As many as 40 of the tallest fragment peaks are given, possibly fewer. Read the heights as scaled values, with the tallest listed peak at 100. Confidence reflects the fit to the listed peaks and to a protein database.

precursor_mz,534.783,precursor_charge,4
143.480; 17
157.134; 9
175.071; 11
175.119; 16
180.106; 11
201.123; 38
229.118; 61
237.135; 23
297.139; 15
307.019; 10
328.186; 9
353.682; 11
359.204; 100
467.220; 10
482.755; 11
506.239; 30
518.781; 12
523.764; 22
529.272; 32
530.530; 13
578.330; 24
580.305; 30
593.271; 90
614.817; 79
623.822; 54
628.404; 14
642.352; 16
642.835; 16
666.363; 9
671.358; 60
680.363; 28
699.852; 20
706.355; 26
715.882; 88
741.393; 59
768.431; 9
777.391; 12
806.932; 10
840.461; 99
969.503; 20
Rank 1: VHINGC[+71.0371]HTLLSLALSM[+15.9949]PSR
P(correct): 65%
Other possibilities: other (35%)
Precursor neutral mass: 2135.103 Da
Marked peaks: y1+ at 175.119, y3++ at 180.106, int(LS) at 201.123, b2+ at 237.135, y5++ at 297.139, y6++ at 353.682, y3+ at 359.204, b8++ at 467.220, y4+ at 506.239, prec-CH4SO++++ at 518.781, b9++ at 523.764, y5-CH4SO+ at 529.272, prec-NH3++++ at 530.530, b10++ at 580.305, y5+ at 593.271, b11-H2O++ at 614.817, b11++ at 623.822, y6-CH4SO+ at 642.352, b12-H2O++ at 671.358, b12++ at 680.363, y6+ at 706.355, b13++ at 715.882, y7+ at 777.391, b15-H2O++ at 806.932

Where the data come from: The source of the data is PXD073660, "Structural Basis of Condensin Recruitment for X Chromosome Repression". The sample material stems from Caenorhabditis elegans. The study asks how the C. elegans dosage compensation condensin IDC is recruited to the X chromosomes and identifies SDC-3 as an adaptor binding the DPY-27 elbow. Purified recombinant condensin IDC subcomplexes and SDC-3 fragments were cross-linked with BS3 and analysed by cross-linking mass spectrometry to support cryo-EM structural modelling. Sample details: treatment: BS3 cross-linking; dose: 0.5 mM BS3; extract: in-gel trypsin digest of cross-linked bands. Digested with trypsin. The measurements were made on Orbitrap Ascend.